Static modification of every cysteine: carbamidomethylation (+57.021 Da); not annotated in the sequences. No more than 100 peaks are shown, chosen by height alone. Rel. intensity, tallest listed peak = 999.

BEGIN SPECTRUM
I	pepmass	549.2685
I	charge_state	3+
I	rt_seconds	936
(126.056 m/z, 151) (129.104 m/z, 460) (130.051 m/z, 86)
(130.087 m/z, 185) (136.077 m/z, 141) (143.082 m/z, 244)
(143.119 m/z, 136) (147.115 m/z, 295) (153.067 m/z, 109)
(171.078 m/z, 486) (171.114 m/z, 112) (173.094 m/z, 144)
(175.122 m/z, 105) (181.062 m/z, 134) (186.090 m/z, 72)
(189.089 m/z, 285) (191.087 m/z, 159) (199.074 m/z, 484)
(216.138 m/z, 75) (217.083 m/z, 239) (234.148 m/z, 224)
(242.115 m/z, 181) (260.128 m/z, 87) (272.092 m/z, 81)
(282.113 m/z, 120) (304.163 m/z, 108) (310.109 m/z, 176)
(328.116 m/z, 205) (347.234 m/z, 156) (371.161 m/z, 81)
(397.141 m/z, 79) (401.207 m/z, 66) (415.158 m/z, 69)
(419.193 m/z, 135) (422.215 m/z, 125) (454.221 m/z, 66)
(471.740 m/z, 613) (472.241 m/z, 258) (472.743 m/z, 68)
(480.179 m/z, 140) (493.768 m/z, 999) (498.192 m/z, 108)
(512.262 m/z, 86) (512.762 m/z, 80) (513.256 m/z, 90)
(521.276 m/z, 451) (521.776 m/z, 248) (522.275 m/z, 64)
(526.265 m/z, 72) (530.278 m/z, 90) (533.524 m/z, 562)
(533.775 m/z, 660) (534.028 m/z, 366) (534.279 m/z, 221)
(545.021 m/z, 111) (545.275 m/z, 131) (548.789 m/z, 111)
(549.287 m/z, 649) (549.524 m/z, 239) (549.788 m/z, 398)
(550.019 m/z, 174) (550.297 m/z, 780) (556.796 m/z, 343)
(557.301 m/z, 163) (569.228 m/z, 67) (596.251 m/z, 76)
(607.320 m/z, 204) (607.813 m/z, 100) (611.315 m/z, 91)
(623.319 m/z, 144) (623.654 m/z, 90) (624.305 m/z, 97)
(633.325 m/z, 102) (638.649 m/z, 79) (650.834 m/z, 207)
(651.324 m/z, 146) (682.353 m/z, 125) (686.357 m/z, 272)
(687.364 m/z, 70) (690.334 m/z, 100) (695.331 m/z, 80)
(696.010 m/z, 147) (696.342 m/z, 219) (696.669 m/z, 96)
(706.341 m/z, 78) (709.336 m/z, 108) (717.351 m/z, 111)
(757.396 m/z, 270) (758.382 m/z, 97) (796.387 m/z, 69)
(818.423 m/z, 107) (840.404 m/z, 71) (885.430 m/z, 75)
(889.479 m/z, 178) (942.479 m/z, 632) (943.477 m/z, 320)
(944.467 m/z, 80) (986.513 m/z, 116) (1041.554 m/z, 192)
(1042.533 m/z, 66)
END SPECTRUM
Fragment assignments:
129.10 y1-H2O
130.09 y1-NH3
147.12 y1
189.09 a2
199.07 b2-H2O
216.14 y2-H2O
217.08 b2
234.15 y2
242.12 STA-H2O internal
260.13 STA internal
328.12 b3-H2O
347.23 y3
415.16 b4-H2O
471.74 y9²⁺
472.24 y9²⁺ isotope
472.74 y9²⁺ 2nd isotope
521.28 y10²⁺
521.78 y10²⁺ isotope
522.28 y10²⁺ 2nd isotope
556.80 y11²⁺
557.30 y11²⁺ isotope
607.32 y12²⁺
650.83 y13²⁺
686.36 y6
687.36 y6 isotope
757.40 y7
942.48 y9
943.48 y9 isotope
1041.55 y10
Proposed peptides:
- ESESTAVGQAHSDISK (prob. 0.99)
Modifications: none | Formula: C66H108N20O29 | Calculated mass: 1644.7591 Da | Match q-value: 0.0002 | Source protein: A-kinase anchor protein 12 (AKAP12, Q02952) | Protein's organism: Homo sapiens | Observed mass: 1644.784 Da

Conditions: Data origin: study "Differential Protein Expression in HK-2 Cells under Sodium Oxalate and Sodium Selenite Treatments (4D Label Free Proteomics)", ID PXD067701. Organism of origin: Homo sapiens. Recorded for this sample: strain: HK-2; material: cells; treatment: sodium oxalate. Peptides were generated by digestion with trypsin. The instrument in this experiment was Q Exactive; ions were fragmented by HCD.